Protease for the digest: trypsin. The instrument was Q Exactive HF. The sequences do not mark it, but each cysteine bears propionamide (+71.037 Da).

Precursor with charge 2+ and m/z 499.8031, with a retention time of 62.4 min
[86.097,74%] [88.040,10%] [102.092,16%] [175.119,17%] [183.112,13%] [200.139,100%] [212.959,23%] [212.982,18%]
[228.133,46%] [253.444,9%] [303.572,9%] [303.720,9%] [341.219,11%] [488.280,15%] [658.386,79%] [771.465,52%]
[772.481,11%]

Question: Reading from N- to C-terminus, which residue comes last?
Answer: Arginine, R.

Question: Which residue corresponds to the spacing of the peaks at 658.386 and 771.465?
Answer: The spacing of 113.079 matches leucine or isoleucine (L/I), whose residue mass is 113.084.

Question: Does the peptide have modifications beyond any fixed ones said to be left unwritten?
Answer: Modifications to report: none.

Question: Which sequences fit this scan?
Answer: NLLGLALER (98%)

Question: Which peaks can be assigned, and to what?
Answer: y1 175.119, y4 488.280, y6 658.386, y7 771.465, b2 228.133, b3 341.219, a2 200.139, imm. L/I 86.097

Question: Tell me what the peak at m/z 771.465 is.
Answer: m/z 771.465 is labelled y7, which refers to the last 7 residues (LGLALER), charge 1+.

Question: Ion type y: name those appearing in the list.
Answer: y1, y4, y6 and y7.

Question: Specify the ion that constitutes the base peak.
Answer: The peak at m/z 200.139 belongs to a2, i.e. the first 2 residues (NL), charge 1+, minus CO.